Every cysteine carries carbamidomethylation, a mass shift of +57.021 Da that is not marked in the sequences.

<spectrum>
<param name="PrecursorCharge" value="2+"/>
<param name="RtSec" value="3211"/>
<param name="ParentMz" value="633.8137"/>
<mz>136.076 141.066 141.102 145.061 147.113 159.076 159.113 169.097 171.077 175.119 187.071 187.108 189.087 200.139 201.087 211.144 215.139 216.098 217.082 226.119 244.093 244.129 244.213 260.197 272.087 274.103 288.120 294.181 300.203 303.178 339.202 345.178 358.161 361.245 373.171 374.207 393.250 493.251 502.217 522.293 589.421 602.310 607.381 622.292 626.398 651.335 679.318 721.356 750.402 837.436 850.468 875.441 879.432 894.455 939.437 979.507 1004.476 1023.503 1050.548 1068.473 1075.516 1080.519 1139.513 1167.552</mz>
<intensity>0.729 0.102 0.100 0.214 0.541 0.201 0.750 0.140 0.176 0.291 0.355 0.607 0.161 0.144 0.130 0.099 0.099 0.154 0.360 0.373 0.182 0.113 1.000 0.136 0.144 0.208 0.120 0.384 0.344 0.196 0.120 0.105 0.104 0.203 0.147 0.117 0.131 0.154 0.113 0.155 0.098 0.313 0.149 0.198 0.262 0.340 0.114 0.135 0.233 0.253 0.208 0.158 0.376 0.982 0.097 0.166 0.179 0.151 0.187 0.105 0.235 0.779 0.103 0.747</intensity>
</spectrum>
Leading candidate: VSGEGSVEEVFK (secure)
Modified residues: none
Elemental formula: C55H87N13O21
Calculated monoisotopic mass: 1265.6139 Da
Cleavages seen: 11 of 11
Protein's organism: Entamoeba histolytica
Order not shown by the fragments: none
Identified fragments:
- y8, 894.455
- y10, 1080.519
- a2, 159.113
- y11, 1167.552
- b2, 187.108
- y1, 147.113
- y2, 294.181
- b3-H2O, 226.119
- int(GE), 187.071
- y5, 651.335
- y7, 837.436
- y6, 750.402
- int(SG), 145.061
- int(SGE), 274.103
- int(GE-CO), 159.076
- int(GEG), 244.093
- y4, 522.293
- y9, 1023.503
- b4, 373.171
- b2-H2O, 169.097
- y3, 393.250
- b3, 244.129
- a4, 345.178
- int(VEE), 358.161

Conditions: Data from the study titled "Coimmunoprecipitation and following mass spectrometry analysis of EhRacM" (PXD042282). The biological source of the sample is Entamoeba histolytica HM-1:IMSS. Recorded for this sample: strain: HM-1:IMSS; material: trophozoites; genotype: HA-EhRacM overexpression; treatment: DSP crosslinking; medium: BIS medium; extract: anti-HA co-immunoprecipitation eluate. Cleaved with trypsin. Measurements were performed with Orbitrap Fusion Lumos as the instrument.